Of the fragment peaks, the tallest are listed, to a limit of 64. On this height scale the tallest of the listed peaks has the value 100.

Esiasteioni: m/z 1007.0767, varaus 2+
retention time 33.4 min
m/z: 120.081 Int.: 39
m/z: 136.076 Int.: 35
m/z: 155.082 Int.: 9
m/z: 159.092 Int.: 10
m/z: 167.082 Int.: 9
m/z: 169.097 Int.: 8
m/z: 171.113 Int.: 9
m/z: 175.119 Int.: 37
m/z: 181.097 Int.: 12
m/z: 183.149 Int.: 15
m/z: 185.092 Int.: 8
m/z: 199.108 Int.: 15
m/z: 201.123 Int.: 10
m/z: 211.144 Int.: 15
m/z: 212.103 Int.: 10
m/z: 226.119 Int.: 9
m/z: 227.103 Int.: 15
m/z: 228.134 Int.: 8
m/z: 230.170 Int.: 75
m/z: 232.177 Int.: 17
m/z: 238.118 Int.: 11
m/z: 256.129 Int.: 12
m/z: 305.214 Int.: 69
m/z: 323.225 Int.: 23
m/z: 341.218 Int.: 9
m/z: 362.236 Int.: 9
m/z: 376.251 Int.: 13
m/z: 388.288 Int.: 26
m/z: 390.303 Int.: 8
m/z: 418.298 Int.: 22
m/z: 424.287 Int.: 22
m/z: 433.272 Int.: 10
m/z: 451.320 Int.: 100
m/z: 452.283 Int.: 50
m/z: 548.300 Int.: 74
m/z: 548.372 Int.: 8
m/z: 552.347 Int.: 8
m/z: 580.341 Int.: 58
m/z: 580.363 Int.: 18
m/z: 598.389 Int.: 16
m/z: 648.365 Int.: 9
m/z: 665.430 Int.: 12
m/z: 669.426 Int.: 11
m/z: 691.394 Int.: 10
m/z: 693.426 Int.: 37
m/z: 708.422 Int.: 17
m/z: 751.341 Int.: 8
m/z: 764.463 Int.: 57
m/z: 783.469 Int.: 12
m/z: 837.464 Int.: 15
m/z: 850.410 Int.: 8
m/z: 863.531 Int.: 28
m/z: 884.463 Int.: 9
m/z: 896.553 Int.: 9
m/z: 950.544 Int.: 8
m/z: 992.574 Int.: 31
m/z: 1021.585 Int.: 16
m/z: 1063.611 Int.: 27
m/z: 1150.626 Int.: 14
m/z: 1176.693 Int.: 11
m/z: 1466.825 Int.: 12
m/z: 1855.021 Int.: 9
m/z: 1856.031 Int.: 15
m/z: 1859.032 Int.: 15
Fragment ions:
  451.320 y1 +K[+304.2071]
  580.363 y2 +E
  708.422 y3 +Q
  837.464 y4 +E
  950.544 y5 +L
  1021.585 y6 +A
  1150.626 y7 +E
  452.283 b1 +[+304.2071]-F
  580.341 b2 +Q
  693.426 b3 +L
  764.463 b4 +A
  863.531 b5 +V
  992.574 b6 +E
  1063.611 b7 +A
  1176.693 b8 +L
  691.394 y3-17
  424.287 a1
  552.347 a2
  665.430 a3
  171.113 int AV
  120.081 immonium F
  305.214 intact tag
Hits:
#1 [+304.2071]-FQLAVEALEQEK[+304.2071] 0.99
Molecular formula: C79[13C]14H151N17[15N]4O27; Precursor error: -2.5 ppm; Intensity explained: 49%; Backbone bonds with an ion: 11 of 11; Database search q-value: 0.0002
Likely interfering peptide: [+304.2071]-GADPEETILNAFK[+304.2071], 2+, precursor 1007.06. Ions: b2 433.272, b3 548.300, y2 598.389, y3 669.426, y4 783.469, y5 896.553

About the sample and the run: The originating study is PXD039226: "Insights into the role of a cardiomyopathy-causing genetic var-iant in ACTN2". The sample analysed here came from Mus musculus. Conditions of this sample: strain: C57BL/6J; material: embryonic heart ventricle; time: embryonic day 15.5; multiplexed genotypes: wild type and homozygous Actn2 p.Met228Thr (6 each). The proteins were cleaved with trypsin. Instrument: Q Exactive HF.